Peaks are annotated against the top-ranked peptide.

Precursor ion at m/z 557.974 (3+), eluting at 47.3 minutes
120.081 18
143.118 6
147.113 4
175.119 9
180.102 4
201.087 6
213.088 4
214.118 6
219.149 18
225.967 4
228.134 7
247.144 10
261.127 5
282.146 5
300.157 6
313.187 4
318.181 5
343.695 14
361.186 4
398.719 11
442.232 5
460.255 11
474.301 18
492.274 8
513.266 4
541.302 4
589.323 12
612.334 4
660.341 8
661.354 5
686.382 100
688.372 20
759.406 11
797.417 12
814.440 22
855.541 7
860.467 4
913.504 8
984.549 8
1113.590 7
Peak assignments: {"175.12": "y1", "474.30": "y4", "589.32": "y5", "686.38": "y6", "343.70": "y6^2", "814.44": "y7", "913.50": "y8", "984.55": "y9", "1113.59": "y10", "247.14": "b2", "318.18": "b3", "460.26": "b5", "688.37": "b7", "759.41": "b8", "797.42": "y7-NH3", "398.72": "y7-H2O^2", "219.15": "a2", "201.09": "internal EA", "213.09": "internal PD", "214.12": "internal AAA", "228.13": "internal VQ", "282.15": "internal AVE-H2O", "300.16": "internal AVE", "313.19": "internal AAAV", "361.19": "internal FAAA", "120.08": "imm F"}
Sequence: VFAAAVEAVQPDTVVR
P(correct): 99%
PTMs: none
Theoretical neutral mass: 1670.8992 Da
Observed mass: 1670.900 Da

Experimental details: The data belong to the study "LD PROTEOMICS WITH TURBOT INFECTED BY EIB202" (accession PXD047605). The biological source of the sample is Scophthalmus maximus. Experimental condition: material: liver lipid droplets; time: 48 hours post-injection; treatment: PBS injection (control). Peptides were generated by digestion with trypsin. For these measurements the instrument was Q Exactive HF and fragmentation was done by HCD.